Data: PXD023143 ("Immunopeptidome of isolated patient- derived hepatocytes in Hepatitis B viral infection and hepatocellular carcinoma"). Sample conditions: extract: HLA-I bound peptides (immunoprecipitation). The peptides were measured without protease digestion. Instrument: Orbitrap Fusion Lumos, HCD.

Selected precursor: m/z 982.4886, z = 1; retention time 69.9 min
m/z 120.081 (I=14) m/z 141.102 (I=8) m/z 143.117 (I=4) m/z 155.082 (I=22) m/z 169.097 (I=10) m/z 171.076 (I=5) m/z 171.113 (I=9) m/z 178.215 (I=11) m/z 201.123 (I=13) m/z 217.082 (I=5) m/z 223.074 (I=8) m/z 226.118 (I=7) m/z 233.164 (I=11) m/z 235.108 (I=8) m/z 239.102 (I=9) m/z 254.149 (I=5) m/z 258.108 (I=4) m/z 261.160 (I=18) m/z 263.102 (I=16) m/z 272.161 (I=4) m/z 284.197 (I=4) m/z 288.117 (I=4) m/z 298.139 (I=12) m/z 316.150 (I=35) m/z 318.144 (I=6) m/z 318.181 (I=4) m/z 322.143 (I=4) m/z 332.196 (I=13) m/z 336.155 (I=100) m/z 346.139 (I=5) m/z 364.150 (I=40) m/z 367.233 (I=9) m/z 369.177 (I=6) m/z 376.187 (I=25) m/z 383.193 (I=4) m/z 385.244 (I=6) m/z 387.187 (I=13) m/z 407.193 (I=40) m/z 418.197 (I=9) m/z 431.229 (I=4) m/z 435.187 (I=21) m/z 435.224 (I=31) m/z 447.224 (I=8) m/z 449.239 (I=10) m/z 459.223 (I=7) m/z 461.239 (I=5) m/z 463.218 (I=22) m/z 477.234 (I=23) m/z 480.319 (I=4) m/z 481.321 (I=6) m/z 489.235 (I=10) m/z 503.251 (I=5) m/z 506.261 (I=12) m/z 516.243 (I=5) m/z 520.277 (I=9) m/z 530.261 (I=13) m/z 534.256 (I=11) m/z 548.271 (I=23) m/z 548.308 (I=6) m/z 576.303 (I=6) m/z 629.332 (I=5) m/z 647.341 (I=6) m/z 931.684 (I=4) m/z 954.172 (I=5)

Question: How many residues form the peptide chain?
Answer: A total of 9 residues.

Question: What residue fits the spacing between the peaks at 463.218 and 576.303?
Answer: Subtraction gives 113.085, which matches the residue mass of leucine or isoleucine (L/I) (113.084).

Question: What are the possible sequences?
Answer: VTDFIAPGY
Certainty: confident, 99%

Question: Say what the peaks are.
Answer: immonium F at 120.081 | b2 at 201.123 | internal APG at 226.118 | y2 at 239.102 | b3 at 316.150 | y3-H2O at 318.144 | internal FIA at 332.196 | y3 at 336.155 | internal TDF-H2O at 346.139 | internal TDF at 364.150 | internal DFI at 376.187 | y4 at 407.193 | a4 at 435.224 | internal DFIA at 447.224 | b4 at 463.218 | internal TDFI at 477.234 | y5 at 520.277 | a5 at 548.308 | b5 at 576.303 | b6-H2O at 629.332 | b6 at 647.341

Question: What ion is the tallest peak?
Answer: m/z 336.155 is labelled y3, which refers to the last 3 residues (PGY), charge 1+.

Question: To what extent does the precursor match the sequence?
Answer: Referenced to the computed m/z of 982.4880, the error is +0.6 ppm.

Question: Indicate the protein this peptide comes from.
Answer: Bromodomain-containing protein 7 (BRD7, Q9NPI1), residues 160 to 168.